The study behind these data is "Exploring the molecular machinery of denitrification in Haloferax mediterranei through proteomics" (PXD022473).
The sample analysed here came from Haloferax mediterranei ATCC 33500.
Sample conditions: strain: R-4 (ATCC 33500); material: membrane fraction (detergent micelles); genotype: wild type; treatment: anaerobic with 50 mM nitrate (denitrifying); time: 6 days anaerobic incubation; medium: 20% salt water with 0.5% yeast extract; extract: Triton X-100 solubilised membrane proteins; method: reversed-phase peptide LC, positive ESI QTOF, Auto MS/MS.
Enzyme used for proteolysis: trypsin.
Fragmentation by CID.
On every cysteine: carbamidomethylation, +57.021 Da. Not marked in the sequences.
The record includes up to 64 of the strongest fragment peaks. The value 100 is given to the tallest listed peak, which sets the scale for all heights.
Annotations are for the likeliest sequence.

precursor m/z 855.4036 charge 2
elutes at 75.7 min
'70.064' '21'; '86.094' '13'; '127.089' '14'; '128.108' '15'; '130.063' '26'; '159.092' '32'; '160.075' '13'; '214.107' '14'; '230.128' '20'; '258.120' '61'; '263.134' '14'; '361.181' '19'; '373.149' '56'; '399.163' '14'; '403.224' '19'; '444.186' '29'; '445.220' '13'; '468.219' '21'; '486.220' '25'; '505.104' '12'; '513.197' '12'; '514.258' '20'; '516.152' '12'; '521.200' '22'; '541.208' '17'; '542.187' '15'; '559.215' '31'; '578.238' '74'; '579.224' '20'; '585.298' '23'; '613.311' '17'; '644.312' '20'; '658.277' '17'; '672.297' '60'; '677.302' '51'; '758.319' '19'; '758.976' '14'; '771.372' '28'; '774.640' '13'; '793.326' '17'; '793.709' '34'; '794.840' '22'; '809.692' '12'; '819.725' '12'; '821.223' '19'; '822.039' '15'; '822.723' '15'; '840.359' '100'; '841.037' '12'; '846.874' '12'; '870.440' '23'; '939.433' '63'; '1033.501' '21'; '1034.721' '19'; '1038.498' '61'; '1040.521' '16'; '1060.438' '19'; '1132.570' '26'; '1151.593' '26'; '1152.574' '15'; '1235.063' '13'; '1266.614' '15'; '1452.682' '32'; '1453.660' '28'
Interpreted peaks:
  361.181 y3 +GER
  578.238 y5 +GC
  677.302 y6 +V
  840.359 y7 +Y
  939.433 y8 +V
  1038.498 y9 +V
  1151.593 y10 +I
  1266.614 y11 +D
  1452.682 y13 +DA
  258.120 b2 +WA
  373.149 b3 +D
  444.186 b4 +A
  559.215 b5 +D
  672.297 b6 +I
  771.372 b7 +V
  870.440 b8 +V
  1033.501 b9 +Y
  1132.570 b10 +V
  541.208 b5-H2O
  230.128 a2
  846.874 precursor-NH3^2
  86.094 L/I immonium
  159.092 W immonium
Leading candidate: WADADIVVYVGCGER (high)
Modified residues: only the fixed ones; Precursor error: +2.8 ppm; Source protein: A-type ATP synthase subunit A (atpA, I3R1D1); Protein positions: 254-268; Species: Haloferax mediterranei; Precursor neutral mass: 1708.793 Da